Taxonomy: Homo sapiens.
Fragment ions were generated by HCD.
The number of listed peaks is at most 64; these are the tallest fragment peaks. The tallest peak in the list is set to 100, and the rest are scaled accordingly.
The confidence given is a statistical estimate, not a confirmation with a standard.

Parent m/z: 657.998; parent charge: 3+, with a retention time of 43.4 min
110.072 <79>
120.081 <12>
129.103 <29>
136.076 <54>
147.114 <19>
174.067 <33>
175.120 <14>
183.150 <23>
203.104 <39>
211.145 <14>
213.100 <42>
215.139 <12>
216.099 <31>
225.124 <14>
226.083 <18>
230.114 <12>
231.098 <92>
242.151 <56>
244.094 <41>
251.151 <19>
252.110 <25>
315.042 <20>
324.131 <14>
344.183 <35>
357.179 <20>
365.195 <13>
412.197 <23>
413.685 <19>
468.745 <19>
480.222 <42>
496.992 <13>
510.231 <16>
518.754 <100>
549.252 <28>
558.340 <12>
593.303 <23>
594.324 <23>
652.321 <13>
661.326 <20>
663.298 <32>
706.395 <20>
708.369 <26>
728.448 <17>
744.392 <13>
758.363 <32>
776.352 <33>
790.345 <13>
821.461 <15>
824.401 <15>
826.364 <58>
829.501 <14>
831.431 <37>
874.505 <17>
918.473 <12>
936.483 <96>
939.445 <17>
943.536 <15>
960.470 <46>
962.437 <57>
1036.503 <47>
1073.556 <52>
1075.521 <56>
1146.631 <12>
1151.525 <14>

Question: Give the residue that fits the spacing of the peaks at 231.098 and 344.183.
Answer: Observed difference: 113.085. Matching residue: leucine or isoleucine (L/I). Residue mass: 113.084.

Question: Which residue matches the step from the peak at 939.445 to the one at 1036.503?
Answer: The gap equals 97.058 and corresponds to proline (P), which has a residue mass of 97.053.

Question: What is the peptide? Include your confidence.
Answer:
1. TEILHNIDPLYNHAQHG: 99%

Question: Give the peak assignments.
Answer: imm. H = 110.072, imm. Y = 136.076, internal PL-CO = 183.150, a2+ = 203.104, internal PL = 211.145, y2+ = 213.100, b2+ = 231.098, internal LH = 251.151, internal HN = 252.110, y3-NH3+ = 324.131, b3+ = 344.183, internal LHN = 365.195, y4+ = 412.197, y7++ = 413.685, b8++ = 468.745, internal HNID = 480.222, y9++ = 518.754, y5+ = 549.252, b5+ = 594.324, prec-NH3+++ = 652.321, y6+ = 663.298, b6+ = 708.369, y13++ = 758.363, b7+ = 821.461, y7+ = 826.364, b8-H2O+ = 918.473, b8+ = 936.483, y8+ = 939.445, y9+ = 1036.503, b10+ = 1146.631, y10+ = 1151.525